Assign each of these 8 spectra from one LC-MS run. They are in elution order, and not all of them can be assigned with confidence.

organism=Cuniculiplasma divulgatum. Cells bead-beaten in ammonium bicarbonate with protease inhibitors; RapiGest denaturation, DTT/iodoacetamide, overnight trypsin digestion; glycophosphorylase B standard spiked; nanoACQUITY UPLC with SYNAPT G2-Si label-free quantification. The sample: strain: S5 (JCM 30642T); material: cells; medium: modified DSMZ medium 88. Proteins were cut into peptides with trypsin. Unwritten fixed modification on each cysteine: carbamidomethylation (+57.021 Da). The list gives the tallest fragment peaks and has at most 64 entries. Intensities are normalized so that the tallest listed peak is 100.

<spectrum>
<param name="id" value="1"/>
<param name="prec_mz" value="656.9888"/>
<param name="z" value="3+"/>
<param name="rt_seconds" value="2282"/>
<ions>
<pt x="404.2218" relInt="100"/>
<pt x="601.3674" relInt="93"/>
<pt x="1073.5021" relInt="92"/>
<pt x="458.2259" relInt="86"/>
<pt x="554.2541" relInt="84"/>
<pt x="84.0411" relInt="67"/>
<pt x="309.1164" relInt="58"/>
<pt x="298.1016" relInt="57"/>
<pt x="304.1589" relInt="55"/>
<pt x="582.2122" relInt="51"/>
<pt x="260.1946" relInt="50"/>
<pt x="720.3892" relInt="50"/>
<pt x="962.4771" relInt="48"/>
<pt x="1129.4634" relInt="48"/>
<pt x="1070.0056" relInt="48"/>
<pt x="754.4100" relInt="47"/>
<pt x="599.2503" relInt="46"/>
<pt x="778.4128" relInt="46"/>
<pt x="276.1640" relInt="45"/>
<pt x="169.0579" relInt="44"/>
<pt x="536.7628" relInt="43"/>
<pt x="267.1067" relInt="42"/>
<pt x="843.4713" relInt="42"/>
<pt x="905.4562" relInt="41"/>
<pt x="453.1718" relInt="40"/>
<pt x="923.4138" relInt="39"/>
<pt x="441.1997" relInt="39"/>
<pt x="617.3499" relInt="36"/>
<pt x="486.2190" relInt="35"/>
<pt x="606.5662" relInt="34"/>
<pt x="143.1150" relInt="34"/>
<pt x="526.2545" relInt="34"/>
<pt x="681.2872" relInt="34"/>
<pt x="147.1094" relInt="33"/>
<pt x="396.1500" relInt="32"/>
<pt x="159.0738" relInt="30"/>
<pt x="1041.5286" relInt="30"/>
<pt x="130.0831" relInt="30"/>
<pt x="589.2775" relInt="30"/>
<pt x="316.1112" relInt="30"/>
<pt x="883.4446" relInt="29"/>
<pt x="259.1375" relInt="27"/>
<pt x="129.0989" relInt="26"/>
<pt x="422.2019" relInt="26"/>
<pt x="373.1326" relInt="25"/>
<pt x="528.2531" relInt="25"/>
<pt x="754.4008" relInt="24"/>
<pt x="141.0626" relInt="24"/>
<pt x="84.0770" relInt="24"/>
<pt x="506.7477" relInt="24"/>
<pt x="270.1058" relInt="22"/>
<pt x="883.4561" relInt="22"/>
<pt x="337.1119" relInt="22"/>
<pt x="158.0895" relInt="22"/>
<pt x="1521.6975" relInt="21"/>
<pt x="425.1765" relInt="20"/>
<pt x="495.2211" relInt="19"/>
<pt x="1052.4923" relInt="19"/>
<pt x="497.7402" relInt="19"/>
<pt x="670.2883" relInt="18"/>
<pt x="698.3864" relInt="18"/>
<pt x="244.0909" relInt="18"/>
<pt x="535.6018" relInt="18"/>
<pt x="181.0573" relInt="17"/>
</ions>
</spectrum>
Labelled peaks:
mz,ion
260.1946,y2
159.0738,b2
905.4562,b9
1052.4923,b10
Leading candidate: ASGM(ox)DLKSVFPESNTELK (60%)
Neutral mass: 1967.945 Da

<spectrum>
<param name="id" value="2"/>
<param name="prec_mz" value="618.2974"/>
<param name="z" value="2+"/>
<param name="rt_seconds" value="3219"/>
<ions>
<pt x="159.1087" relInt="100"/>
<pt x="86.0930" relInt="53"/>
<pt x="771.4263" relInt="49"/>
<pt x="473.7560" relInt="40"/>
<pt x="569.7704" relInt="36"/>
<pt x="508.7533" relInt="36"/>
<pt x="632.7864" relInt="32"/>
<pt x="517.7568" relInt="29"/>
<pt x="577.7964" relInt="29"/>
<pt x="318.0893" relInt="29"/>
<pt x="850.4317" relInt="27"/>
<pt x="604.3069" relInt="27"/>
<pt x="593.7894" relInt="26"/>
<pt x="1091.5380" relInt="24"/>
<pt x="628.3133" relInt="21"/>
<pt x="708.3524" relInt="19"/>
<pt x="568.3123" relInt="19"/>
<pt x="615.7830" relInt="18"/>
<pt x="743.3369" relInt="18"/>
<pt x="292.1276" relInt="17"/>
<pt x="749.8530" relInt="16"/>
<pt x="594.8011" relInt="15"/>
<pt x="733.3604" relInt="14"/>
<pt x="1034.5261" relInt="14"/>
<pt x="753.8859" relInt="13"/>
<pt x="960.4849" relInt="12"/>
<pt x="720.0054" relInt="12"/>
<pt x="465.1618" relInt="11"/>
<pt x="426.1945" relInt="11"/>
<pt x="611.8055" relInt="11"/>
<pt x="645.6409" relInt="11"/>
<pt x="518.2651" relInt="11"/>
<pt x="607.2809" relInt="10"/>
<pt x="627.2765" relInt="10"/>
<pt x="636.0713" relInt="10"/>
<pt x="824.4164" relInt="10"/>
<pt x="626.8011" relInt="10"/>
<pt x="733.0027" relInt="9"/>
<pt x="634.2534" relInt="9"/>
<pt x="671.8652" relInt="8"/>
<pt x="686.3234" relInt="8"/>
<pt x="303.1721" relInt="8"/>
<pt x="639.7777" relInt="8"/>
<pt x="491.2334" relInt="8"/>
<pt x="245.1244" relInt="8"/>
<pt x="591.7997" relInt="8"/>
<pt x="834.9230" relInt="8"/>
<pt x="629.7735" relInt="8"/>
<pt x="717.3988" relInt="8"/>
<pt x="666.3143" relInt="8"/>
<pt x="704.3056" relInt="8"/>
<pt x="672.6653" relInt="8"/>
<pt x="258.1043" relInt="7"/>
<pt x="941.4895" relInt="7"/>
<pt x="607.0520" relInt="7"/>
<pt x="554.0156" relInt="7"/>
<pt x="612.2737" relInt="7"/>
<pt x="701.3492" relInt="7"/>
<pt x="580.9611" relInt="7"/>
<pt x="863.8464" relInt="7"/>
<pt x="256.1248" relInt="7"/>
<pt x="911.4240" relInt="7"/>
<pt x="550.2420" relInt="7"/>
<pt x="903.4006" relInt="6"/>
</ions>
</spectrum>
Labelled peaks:
mz,ion
771.4263,y7
318.0893,b3
465.1618,b4
903.4006,b8
508.7533,y9-NH3^2
Leading candidate: SDDFPLEVADK (90%)
PTMs: none | Neutral mass: 1234.580 Da

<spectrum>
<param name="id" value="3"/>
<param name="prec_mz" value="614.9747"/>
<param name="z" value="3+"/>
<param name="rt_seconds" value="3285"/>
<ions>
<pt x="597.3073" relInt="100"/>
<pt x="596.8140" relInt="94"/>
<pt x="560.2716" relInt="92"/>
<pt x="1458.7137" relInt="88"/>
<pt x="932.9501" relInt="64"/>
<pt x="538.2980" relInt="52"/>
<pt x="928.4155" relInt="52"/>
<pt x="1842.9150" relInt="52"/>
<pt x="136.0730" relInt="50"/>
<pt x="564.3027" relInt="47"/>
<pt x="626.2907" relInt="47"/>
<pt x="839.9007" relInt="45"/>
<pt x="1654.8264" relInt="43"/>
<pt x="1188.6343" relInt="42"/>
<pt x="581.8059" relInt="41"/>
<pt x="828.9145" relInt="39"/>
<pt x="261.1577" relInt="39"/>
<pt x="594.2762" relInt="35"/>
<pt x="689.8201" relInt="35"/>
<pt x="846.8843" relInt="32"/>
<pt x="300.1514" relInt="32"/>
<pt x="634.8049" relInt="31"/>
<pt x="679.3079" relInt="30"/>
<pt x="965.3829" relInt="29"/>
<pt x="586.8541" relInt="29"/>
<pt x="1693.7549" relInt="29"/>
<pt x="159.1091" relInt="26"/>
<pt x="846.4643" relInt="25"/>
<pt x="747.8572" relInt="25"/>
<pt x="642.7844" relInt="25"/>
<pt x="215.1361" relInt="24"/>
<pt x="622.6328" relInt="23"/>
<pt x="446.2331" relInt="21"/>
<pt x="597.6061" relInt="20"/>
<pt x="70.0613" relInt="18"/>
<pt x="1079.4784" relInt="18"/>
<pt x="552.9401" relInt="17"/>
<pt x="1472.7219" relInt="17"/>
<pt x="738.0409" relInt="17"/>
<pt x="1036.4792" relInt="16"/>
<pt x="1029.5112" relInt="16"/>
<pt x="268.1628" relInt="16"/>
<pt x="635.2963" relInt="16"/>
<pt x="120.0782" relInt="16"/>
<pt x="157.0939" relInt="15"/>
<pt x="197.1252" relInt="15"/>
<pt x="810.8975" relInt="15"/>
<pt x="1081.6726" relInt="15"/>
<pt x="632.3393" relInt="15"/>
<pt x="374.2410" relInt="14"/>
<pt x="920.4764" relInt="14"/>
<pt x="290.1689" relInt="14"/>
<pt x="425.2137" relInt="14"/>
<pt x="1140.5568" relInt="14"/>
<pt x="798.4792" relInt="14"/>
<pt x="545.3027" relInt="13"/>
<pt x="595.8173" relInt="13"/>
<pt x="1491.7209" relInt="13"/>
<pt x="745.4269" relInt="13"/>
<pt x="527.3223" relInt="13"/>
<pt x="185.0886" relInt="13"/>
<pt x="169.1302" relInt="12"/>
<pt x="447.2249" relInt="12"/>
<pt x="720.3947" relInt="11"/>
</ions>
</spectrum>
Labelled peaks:
mz,ion
446.2331,y4
545.3027,y5
632.3393,y6
745.4269,y7
846.4643,y8
1472.7219,y14
828.9145,y16^2
552.9401,y16^3
1842.9150,parent
Leading candidate: SVPSPDEDVATISVEAAR (90%)
PTMs: none | Neutral mass: 1841.902 Da

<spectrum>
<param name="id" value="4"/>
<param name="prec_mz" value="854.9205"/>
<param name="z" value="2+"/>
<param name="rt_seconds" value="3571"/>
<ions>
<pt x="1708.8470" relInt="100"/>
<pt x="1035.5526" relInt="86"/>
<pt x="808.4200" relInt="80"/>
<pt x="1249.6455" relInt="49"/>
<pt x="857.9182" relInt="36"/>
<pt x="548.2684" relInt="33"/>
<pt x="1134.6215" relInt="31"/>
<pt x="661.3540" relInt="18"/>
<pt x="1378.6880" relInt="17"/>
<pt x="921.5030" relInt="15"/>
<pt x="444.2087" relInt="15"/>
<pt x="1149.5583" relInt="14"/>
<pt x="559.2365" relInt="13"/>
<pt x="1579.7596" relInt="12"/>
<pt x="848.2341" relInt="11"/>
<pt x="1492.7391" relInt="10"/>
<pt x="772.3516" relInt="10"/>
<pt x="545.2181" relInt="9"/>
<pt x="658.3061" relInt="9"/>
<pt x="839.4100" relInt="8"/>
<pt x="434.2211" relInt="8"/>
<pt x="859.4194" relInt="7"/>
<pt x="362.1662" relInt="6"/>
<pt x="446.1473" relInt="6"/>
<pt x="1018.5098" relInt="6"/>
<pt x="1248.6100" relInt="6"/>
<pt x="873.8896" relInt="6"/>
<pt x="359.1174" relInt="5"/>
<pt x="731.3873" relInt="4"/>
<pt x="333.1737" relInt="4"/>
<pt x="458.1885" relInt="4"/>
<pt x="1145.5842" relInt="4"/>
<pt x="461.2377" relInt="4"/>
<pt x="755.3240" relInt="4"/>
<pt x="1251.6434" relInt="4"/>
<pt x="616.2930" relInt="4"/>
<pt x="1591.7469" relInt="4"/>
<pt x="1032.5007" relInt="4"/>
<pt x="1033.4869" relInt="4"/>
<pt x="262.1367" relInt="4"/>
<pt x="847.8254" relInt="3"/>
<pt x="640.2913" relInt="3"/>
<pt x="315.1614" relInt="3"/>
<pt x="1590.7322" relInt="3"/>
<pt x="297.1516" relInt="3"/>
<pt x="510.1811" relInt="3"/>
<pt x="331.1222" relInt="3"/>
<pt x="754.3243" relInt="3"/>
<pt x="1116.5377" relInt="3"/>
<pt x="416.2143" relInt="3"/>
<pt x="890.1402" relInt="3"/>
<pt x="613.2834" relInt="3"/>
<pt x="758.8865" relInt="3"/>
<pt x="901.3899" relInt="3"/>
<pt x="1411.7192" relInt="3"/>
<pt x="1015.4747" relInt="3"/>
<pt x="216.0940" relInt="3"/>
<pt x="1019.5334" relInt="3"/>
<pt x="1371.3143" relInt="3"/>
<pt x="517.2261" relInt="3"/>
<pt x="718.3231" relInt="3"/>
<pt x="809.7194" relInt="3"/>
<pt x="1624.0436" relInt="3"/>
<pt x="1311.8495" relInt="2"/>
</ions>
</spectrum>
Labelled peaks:
mz,ion
731.3873,y7
1018.5098,y10
1149.5583,y11
1248.6100,y12
362.1662,b3
461.2377,b4
616.2930,y12-NH3^2
1708.8470,parent
Leading candidate: FDVVVMDTAPTGESLK (90%)
PTMs: none | Neutral mass: 1707.826 Da

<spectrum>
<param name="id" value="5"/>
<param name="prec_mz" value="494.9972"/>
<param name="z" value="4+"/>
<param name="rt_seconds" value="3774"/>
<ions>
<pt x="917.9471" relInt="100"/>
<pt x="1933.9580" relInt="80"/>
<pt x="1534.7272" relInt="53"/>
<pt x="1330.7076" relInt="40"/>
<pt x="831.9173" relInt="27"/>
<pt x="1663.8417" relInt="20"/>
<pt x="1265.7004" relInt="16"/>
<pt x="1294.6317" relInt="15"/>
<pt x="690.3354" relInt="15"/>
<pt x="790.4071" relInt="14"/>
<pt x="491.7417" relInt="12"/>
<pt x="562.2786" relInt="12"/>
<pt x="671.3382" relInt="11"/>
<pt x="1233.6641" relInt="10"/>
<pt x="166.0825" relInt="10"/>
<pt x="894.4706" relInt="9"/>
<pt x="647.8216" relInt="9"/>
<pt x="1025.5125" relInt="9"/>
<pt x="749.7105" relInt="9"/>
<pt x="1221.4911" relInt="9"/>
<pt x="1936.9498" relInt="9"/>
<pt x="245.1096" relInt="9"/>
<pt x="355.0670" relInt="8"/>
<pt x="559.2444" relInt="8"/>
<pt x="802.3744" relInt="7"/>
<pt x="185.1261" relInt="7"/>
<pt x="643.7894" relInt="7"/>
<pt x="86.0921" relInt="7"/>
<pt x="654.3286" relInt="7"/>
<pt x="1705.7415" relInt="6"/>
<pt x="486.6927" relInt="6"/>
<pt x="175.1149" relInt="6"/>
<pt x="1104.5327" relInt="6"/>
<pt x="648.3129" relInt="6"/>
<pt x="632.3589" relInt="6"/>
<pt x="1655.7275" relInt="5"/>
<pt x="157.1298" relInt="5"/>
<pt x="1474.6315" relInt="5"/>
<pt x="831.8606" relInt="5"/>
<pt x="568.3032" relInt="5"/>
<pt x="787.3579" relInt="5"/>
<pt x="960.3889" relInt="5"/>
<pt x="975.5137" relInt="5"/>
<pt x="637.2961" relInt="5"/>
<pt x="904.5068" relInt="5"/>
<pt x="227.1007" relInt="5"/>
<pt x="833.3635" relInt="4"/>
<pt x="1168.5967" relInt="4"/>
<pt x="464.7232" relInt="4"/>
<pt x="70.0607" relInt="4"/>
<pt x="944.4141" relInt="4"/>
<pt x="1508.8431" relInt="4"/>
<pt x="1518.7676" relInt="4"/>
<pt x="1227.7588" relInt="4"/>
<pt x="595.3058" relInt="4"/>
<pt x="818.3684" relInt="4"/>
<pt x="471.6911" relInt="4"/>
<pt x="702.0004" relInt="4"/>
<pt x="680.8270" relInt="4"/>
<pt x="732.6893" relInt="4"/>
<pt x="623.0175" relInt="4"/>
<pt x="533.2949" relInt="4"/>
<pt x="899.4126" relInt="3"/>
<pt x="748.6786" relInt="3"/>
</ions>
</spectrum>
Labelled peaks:
mz,ion
904.5068,y8
1233.6641,y11
1330.7076,y12
960.3889,b9
Leading candidate: EGIESMPESLGEAIHHLK (60%)
Neutral mass: 1975.960 Da

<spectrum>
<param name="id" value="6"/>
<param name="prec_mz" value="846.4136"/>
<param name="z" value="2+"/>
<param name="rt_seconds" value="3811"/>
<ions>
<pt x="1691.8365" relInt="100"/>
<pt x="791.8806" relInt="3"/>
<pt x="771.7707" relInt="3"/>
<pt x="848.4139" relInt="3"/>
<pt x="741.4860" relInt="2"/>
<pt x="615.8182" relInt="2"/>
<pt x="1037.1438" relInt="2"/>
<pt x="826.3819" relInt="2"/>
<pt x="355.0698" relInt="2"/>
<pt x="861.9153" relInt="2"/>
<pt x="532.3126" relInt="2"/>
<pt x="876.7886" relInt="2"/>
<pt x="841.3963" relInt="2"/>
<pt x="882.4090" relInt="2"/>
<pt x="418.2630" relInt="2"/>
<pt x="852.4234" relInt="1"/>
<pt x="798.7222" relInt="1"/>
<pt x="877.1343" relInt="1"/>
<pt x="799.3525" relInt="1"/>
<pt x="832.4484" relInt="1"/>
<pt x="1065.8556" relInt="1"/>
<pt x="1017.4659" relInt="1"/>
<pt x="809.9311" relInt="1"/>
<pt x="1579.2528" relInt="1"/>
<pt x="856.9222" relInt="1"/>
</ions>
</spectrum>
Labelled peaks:
mz,ion
418.2630,y4
741.4860,y7
1691.8365,parent
Leading candidate: FGDGGCDIEPIIGLTK (60%)
Neutral mass: 1690.813 Da

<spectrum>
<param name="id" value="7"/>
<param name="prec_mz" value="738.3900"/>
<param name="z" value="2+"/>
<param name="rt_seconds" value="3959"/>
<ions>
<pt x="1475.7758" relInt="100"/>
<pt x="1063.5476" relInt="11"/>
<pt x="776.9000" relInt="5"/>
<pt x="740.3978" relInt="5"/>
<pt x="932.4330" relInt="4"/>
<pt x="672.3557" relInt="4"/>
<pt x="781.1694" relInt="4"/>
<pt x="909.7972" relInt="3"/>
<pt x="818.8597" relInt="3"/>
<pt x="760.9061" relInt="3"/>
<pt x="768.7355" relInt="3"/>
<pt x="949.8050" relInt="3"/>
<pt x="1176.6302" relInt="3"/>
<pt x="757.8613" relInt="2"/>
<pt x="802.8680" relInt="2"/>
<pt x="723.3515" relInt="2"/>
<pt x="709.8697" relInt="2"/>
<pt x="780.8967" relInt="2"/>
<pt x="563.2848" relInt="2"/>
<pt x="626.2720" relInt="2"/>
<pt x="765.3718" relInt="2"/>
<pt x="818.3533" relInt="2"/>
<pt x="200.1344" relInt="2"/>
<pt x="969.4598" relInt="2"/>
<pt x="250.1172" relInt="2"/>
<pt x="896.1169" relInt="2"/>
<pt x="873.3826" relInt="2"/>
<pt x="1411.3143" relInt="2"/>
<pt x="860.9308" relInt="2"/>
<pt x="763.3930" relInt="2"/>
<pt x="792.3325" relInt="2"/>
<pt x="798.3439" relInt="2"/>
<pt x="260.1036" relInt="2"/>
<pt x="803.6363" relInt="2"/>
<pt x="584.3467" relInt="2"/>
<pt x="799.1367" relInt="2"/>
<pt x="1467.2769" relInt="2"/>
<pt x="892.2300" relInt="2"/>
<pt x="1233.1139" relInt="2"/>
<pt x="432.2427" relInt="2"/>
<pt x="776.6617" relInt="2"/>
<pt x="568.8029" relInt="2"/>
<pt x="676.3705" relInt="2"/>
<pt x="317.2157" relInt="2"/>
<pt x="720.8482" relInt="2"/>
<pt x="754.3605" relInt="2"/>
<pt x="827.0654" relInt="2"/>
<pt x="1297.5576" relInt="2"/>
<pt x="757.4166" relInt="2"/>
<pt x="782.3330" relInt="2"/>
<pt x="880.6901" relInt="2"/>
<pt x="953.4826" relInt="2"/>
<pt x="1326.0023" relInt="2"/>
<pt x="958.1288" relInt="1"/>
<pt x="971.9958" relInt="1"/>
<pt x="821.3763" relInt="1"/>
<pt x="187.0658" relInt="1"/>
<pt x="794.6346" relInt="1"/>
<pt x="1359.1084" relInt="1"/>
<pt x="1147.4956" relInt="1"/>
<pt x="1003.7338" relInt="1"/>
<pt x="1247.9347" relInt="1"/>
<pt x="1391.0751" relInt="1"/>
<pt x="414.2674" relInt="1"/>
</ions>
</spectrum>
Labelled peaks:
mz,ion
317.2157,y3
432.2427,y4
563.2848,y5
676.3705,y6
1063.5476,y10
1176.6302,y11
672.3557,b7
1475.7758,parent
Leading candidate: EGLISTAQLMDLGK (90%)
PTMs: none | Neutral mass: 1474.765 Da

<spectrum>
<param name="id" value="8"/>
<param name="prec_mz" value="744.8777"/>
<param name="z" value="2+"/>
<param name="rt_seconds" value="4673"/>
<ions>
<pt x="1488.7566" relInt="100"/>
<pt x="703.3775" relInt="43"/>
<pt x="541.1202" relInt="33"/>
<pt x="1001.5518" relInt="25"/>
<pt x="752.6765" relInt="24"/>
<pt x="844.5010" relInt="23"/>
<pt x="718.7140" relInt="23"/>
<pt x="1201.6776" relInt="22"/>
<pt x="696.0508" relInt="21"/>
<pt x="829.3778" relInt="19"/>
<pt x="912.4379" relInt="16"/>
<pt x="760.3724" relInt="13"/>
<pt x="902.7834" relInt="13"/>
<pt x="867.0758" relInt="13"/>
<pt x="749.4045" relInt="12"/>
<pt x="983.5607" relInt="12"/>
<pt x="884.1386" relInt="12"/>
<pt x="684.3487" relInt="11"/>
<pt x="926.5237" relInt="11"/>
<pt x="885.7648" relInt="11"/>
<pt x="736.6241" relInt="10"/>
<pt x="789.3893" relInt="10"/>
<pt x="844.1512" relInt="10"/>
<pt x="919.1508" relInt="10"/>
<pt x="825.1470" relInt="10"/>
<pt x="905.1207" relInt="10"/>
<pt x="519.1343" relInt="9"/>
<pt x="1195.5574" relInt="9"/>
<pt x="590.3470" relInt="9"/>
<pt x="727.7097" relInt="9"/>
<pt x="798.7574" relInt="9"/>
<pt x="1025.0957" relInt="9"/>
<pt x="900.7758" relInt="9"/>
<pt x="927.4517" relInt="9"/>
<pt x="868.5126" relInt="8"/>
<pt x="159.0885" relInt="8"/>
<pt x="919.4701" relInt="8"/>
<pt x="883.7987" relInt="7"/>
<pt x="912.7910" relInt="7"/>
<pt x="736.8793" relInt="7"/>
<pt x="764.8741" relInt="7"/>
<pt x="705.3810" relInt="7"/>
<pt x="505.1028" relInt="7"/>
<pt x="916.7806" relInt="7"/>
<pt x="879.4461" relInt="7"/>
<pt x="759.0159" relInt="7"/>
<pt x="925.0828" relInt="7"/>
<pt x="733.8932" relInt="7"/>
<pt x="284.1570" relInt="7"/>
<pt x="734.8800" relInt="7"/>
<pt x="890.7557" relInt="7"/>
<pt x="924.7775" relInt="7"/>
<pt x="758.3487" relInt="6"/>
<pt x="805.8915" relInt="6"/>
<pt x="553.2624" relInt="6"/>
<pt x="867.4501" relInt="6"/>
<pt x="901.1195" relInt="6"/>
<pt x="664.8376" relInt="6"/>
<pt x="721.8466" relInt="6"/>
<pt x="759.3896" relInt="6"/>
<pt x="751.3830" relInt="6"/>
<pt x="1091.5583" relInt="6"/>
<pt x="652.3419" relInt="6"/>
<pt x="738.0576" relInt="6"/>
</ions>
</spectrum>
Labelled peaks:
mz,ion
844.5010,y7
652.3419,y11^2
758.3487,b7
1488.7566,parent
Leading candidate: NAIDCALWDIIGK (90%)
PTMs: only the fixed ones | Neutral mass: 1487.741 Da